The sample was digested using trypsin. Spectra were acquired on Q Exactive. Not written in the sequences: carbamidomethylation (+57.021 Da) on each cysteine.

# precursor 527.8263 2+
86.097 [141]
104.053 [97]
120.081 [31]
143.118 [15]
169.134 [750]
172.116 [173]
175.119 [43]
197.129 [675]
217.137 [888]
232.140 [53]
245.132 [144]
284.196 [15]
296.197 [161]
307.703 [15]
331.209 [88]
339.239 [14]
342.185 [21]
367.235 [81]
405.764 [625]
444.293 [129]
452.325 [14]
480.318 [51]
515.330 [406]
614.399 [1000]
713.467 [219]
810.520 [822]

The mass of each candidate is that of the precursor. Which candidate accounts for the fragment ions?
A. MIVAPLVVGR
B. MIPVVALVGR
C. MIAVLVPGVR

Result: B, MIPVVALVGR.

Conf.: 0.99
Peaks accounted for:
614.399  y6
217.137  a2
810.520  y8
169.134  int(PV-CO)
197.129  int(PV)
405.764  y8(2+)
515.330  y5
713.467  y7
296.197  int(PVV)
245.132  b2
86.097  imm. L/I
444.293  y4
104.053  imm. M
331.209  y3
367.235  int(PVVA)
232.140  y2
480.318  int(PVVAL)
175.119  y1
342.185  b3
284.196  int(VAL)
307.703  y6(2+)